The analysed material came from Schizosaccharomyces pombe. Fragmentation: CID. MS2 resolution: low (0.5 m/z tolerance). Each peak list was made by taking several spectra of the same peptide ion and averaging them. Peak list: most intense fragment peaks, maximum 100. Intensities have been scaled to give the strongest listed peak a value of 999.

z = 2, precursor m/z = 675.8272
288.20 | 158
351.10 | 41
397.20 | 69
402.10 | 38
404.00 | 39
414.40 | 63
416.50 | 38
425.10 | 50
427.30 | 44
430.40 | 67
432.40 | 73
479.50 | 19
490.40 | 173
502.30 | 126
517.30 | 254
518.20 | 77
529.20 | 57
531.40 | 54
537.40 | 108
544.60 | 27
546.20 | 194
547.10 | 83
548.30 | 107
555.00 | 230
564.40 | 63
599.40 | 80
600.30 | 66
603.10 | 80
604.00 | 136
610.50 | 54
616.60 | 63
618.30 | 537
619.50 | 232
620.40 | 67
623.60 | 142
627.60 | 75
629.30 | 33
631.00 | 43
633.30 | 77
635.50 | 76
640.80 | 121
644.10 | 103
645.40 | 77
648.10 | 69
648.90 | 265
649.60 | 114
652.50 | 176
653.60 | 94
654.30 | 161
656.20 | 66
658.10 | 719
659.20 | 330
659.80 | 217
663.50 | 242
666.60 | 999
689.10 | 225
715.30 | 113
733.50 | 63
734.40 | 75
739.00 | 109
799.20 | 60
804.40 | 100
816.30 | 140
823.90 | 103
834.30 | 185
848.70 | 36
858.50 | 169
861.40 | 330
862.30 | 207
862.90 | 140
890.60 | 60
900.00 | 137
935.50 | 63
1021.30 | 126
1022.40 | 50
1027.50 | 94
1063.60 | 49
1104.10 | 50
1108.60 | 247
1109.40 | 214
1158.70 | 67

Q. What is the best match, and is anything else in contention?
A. LESC[+57.0215]GWTTQLR
Confidence: 0.99

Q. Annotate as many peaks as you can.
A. 288.20 [y2] | 517.30 [y4] | 518.20 [y4 13C] | 529.20 [b5-H2O] | 555.00 [y9++] | 618.30 [y5] | 666.60 [precursor-H2O++] | 715.30 [b6-H2O] | 804.40 [y6] | 816.30 [b7-H2O] | 834.30 [b7] | 861.40 [y7] | 862.30 [y7 13C] | 935.50 [b8] | 1108.60 [y9] | 1109.40 [y9 13C]

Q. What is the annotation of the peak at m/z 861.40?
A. Identity of m/z 861.40: y7 - the last 7 residues (GWTTQLR), charge 1+.

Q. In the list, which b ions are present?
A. b7 and b8.